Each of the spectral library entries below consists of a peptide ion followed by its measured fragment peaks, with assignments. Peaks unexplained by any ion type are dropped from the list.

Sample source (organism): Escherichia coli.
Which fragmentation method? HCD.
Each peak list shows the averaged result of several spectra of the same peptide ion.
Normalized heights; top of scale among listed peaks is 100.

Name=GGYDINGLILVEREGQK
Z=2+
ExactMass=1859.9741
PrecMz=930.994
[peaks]
129.102/52 <y1-H2O+>
136.076/63 <Imm-Y>
147.113/35 <y1+>
278.112/23 <b3+>
393.138/80 <b4+>
478.231/36 <a5+>
506.232/23 <b5+>
617.343/28 <y5+>
746.379/53 <y6+>
773.351/24 <b8-NH3+>
845.457/52 <y7+>
921.981/58 <precursor-H2O++>
958.536/98 <y8+>
1071.618/89 <y9+>
1072.606/74 <y9+ M+1>
1241.722/61 <y11+>
1355.760/100 <y12+>
ID confidence: 0.99

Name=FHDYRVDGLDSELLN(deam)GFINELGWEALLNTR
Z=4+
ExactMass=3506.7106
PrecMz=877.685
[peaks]
243.136/4 <internal EL>
244.095/14 <internal NE>
261.162/5 <internal FI>
276.169/11 <y2+>
285.136/15 <b2+>
316.131/5 <internal WE>
320.126/6 <internal N(deam)GF>
390.213/34 <y3+>
400.165/6 <b3+>
503.298/42 <y4+>
609.786/6 <b10++>
616.385/29 <y5+>
687.420/61 <y6+>
708.818/8 <b12-H2O++>
717.823/36 <b12++>
774.365/41 <b13++>
779.373/13 <b20+++>
798.448/6 <y7-H2O+>
816.464/54 <y7+>
830.909/22 <b14++>
888.424/16 <b15++>
916.934/38 <b16++>
933.430/11 <b7+>
1002.543/32 <y8+>
1042.542/8 <y9-NH3+>
1047.011/13 <b18++>
1047.514/19 <b18++ M+1>
1059.566/100 <y9+>
1103.542/9 <b9+>
1160.045/7 <b20-NH3++>
1168.561/21 <b20++>
1172.654/22 <y10+>
1218.567/11 <b10+>
1225.098/7 <b21++>
1253.610/17 <b22++>
1301.695/8 <y11+>
1415.740/15 <y12+>
1434.644/11 <b12+>
1547.723/9 <b13+>
1660.806/11 <b14+>
1775.840/6 <b15+>
ID confidence: 0.99